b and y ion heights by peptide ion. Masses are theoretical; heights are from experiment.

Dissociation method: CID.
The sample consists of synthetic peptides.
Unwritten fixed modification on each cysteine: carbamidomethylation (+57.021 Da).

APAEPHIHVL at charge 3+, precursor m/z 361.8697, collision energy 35
132.102 7 y1
169.097 13 b2
231.170 10 y2
240.134 2 b3
241.160 1 y4²⁺
302.148 5 b6²⁺
309.690 6 y5²⁺
358.216 1 y6²⁺
368.229 3 y3
369.177 17 b4
422.737 1 y7²⁺
427.219 30 b8²⁺
458.256 100 y8²⁺
466.230 1 b5
476.754 51 b9²⁺
481.313 9 y4
506.782 88 y9²⁺
603.289 1 b6
618.372 2 y5
715.425 7 y6
716.373 4 b7
844.468 1 y7
853.432 1 b8

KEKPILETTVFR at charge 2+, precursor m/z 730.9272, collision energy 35
258.145 3 b2
322.187 2 y2
355.234 1 b6²⁺
386.240 12 b3
421.256 1 y3
433.243 1 y7²⁺
470.279 1 b8²⁺
483.293 1 b4
520.803 1 b9²⁺
522.303 2 y4
538.311 7 y9²⁺
570.337 1 b10²⁺
596.377 3 b5
602.358 41 y10²⁺
623.351 9 y5
643.871 1 b11²⁺
666.880 16 y11²⁺
709.461 10 b6
752.394 10 y6
838.503 5 b7
865.478 14 y7
939.551 1 b8
978.562 6 y8
1040.599 1 b9
1075.615 100 y9
1139.667 2 b10
1203.710 7 y10
1286.735 3 b11
1332.752 4 y11

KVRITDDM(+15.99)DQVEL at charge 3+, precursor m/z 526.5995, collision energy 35
192.640 1 b3²⁺
228.171 1 b2
249.182 1 b4²⁺
261.145 3 y2
357.219 1 b6²⁺
360.213 1 y3
384.272 1 b3
414.732 1 b7²⁺
488.250 1 b8²⁺
488.271 1 y4
497.356 1 b4
545.763 1 b9²⁺
598.404 1 b5
603.298 1 y5
609.793 8 b10²⁺
659.327 27 b11²⁺
675.814 1 y11²⁺
713.430 1 b6
723.848 100 b12²⁺
750.334 1 y6
828.457 1 b7
865.361 1 y7
975.493 1 b8
980.388 1 y8
1081.435 1 y9
1090.520 1 b9
1194.519 1 y10

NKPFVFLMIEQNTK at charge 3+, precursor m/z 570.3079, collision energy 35
243.145 16 b2
244.137 6 b4²⁺
248.160 5 y2
310.156 3 y5²⁺
340.198 5 b3
362.203 18 y3
366.698 32 y6²⁺
367.205 32 b6²⁺
423.747 60 b7²⁺
432.218 34 y7²⁺
487.266 25 b4
488.760 25 y8²⁺
489.267 89 b8²⁺
490.262 52 y4
545.810 62 b9²⁺
562.294 75 y9²⁺
586.335 15 b5
610.331 40 b10²⁺
619.305 100 y5
674.360 43 b11²⁺
685.363 9 y11²⁺
731.382 35 b12²⁺
732.389 86 y6
733.403 83 b6
781.905 23 b13²⁺
797.937 5 y13²⁺
846.487 56 b7
863.429 33 y7
976.513 5 y8
977.528 38 b8
1090.612 2 b9

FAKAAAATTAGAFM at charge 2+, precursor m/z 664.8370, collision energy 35
219.113 2 b2
297.127 43 y2
316.182 1 b7²⁺
347.208 7 b3
368.164 4 y3
417.229 1 b9²⁺
418.245 5 b4
425.185 7 y4
452.748 1 b10²⁺
481.259 13 b11²⁺
489.282 21 b5
496.222 12 y5
516.777 15 b12²⁺
555.784 3 y12²⁺
560.319 33 b6
590.311 44 b13²⁺
597.270 28 y6
631.356 53 b7
698.318 38 y7
732.404 29 b8
769.355 22 y8
833.452 16 b9
840.392 19 y9
904.489 27 b10
911.429 4 y10
961.510 12 b11
982.466 7 y11
1032.547 100 b12
1110.561 4 y12
1179.616 8 b13
1181.598 1 y13

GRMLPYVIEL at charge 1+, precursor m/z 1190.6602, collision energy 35
345.170 1 b3
374.229 1 y3
458.254 5 b4
473.297 7 y4
555.307 1 b5
636.360 1 y5
718.370 8 b6
733.413 15 y6
817.439 9 b7
846.497 6 y7
930.523 16 b8
1059.566 100 b9
1133.639 6 y9

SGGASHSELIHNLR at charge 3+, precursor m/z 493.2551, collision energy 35
144.605 1 y2²⁺
145.061 4 b2
175.119 4 y1
202.082 14 b3
249.109 2 b6²⁺
270.156 40 y4²⁺
273.119 6 b4
288.203 6 y2
292.625 1 b7²⁺
326.698 20 y5²⁺
357.146 6 b8²⁺
360.151 3 b5
383.240 17 y6²⁺
402.246 57 y3
413.688 6 b9²⁺
447.761 7 y7²⁺
470.230 5 b10²⁺
491.277 1 y8²⁺
497.210 1 b6
538.760 10 b11²⁺
539.305 92 y4
559.807 50 y9²⁺
584.242 3 b7
595.781 9 b12²⁺
603.323 95 y10²⁺
638.841 29 y11²⁺
652.323 25 b13²⁺
652.389 25 y5
667.352 100 y12²⁺
695.863 49 y13²⁺
713.285 15 b8
765.473 7 y6
826.369 30 b9
894.516 4 y7
939.453 15 b10
981.548 6 y8
1118.607 1 y9
1205.639 1 y10